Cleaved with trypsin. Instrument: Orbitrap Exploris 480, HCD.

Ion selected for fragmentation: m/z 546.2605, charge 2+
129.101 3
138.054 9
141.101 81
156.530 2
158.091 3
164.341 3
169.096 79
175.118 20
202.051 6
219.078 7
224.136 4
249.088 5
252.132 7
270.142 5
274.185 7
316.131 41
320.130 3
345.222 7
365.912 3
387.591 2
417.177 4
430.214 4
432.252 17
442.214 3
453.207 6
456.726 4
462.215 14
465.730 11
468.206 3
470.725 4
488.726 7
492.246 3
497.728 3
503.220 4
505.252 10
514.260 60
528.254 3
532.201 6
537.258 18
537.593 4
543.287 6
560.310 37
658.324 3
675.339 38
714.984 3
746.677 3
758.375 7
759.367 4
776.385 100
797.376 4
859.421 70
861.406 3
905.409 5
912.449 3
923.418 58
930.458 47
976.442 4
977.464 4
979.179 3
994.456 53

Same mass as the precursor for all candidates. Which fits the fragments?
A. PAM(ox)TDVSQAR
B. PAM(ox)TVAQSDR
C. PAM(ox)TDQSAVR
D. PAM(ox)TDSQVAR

It is C, PAM(ox)TDQSAVR. b and y ions matched in the spectrum: 12 for A, 10 for B, 15 for C and 13 for D.

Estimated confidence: firm
Assignments: 141.101 a2, 158.091 y1-NH3, 169.096 b2, 175.118 y1, 219.078 int AM(ox), 249.088 int M(ox)T, 252.132 b3-CH4SO, 274.185 y2, 316.131 b3, 345.222 y3, 417.177 b4, 430.214 y8-CH4SO^2, 432.252 y4, 453.207 y8-H2O^2, 462.215 y8^2, 465.730 y9-CH4SO^2, 468.206 b5-CH4SO, 488.726 y9-H2O^2, 497.728 y9^2, 514.260 prec-CH4SO^2, 532.201 b5, 537.258 prec-H2O^2, 543.287 y5-NH3, 560.310 y5, 675.339 y6, 758.375 y7-H2O, 776.385 y7, 859.421 y8-CH4SO, 905.409 y8-H2O, 923.418 y8, 930.458 y9-CH4SO, 976.442 y9-H2O, 994.456 y9